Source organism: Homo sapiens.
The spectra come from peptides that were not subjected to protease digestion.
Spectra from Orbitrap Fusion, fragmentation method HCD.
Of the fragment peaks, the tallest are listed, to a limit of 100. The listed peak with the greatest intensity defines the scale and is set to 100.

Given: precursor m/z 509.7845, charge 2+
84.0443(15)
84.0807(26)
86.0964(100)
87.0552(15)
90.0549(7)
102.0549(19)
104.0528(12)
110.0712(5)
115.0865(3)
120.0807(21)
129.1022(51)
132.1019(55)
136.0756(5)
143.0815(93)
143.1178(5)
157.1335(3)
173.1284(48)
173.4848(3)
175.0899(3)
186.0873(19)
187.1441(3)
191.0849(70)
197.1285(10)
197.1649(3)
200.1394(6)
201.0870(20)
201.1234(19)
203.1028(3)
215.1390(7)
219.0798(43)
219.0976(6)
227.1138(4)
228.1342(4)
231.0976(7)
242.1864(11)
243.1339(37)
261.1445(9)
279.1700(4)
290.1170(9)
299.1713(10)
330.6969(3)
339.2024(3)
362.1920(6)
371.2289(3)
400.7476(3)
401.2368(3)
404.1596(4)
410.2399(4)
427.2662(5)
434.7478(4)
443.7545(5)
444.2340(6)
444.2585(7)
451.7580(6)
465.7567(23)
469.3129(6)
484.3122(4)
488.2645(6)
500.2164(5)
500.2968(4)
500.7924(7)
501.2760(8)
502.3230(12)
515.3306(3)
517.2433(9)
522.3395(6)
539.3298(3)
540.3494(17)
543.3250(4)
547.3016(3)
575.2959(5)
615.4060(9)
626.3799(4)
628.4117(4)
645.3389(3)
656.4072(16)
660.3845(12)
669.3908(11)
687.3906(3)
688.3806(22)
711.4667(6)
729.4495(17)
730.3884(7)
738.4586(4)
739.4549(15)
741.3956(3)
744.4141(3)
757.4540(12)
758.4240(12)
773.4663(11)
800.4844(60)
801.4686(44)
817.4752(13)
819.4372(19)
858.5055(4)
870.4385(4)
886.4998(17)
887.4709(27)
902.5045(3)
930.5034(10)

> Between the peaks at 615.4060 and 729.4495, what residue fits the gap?
The difference is 114.0435, which corresponds to asparagine (N), residue mass 114.0429.

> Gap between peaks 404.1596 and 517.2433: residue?
The gap is 113.0837, which matches leucine or isoleucine (L/I), residue mass 113.0841.

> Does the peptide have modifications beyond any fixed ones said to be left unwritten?
No, none.

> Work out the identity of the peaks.
84.0443 imm. E-H2O | 84.0807 imm. K-NH3 | 86.0964 imm. L/I | 87.0552 imm. N | 102.0549 imm. E | 104.0528 imm. M | 132.1019 y1 | 191.0849 a2 | 219.0798 b2 | 243.1339 y2-H2O | 261.1445 y2 | 290.1170 b3 | 299.1713 internal-ANL | 371.2289 internal-KIE | 400.7476 y7 2+ | 404.1596 b4 | 427.2662 internal-ANLK | 444.2340 b8 2+ | 469.3129 internal-NLKI | 484.3122 y4-H2O | 500.2164 b5-NH3 | 502.3230 y4 | 517.2433 b5 | 615.4060 y5 | 645.3389 b6 | 729.4495 y6 | 741.3956 b7-NH3 | 758.4240 b7 | 800.4844 y7 | 870.4385 b8-NH3 | 887.4709 b8

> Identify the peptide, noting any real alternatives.
* SMANLKIEL [0.99]

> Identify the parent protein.
Protein WWC2 (WWC2, Q6AWC2), residues 318 to 326.

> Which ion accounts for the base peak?
mz=86.0964; ion=imm. L/I; description=the immonium ion of leucine or isoleucine